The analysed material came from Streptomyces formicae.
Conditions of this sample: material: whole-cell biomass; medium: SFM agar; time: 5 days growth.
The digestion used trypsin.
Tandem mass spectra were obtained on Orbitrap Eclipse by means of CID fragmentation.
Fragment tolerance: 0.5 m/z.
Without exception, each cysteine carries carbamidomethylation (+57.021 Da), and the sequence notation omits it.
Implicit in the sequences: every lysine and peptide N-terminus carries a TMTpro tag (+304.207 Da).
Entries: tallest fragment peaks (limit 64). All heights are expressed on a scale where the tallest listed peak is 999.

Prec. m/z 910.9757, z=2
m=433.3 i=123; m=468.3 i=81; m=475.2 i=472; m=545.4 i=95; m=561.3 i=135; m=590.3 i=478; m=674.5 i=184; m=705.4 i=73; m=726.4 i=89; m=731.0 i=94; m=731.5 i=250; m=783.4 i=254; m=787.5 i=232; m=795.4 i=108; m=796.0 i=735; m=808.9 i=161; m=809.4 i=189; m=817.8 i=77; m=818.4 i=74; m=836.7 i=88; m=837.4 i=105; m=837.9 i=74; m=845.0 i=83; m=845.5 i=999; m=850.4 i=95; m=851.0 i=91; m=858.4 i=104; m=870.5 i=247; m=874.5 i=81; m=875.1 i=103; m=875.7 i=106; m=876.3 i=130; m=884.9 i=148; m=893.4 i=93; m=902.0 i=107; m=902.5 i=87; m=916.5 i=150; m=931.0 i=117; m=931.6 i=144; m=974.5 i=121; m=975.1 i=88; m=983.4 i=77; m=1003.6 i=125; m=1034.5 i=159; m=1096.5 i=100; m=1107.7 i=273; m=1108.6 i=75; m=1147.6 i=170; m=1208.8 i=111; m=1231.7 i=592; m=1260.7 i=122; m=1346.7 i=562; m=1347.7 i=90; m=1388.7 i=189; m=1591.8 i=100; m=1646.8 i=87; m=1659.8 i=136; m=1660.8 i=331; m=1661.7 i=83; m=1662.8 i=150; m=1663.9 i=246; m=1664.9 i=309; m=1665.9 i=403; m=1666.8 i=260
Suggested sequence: QQLLESIDDWNR
Est. probability: 0.99
Matched intensity: 34%; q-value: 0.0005; Protein match: YbjN domain-containing protein (KY5_4245, A0A291QCS2); Location: 91-102; Protein's organism: Streptomyces formicae; Observed mass: 1819.937 Da; Order taken from the database: W10-N11
Assignments: 433.3 -> b1 | 475.2 -> y3 | 561.3 -> b2 | 590.3 -> y4 | 674.5 -> b3 | 705.4 -> y5 | 787.5 -> b4 | 818.4 -> y6 | 902.0 -> p-18^2 | 916.5 -> b5 | 1003.6 -> b6 | 1034.5 -> y8 | 1147.6 -> y9 | 1231.7 -> b8 | 1260.7 -> y10 | 1346.7 -> b9 | 1347.7 -> b9 13C | 1388.7 -> y11 | 1646.8 -> b11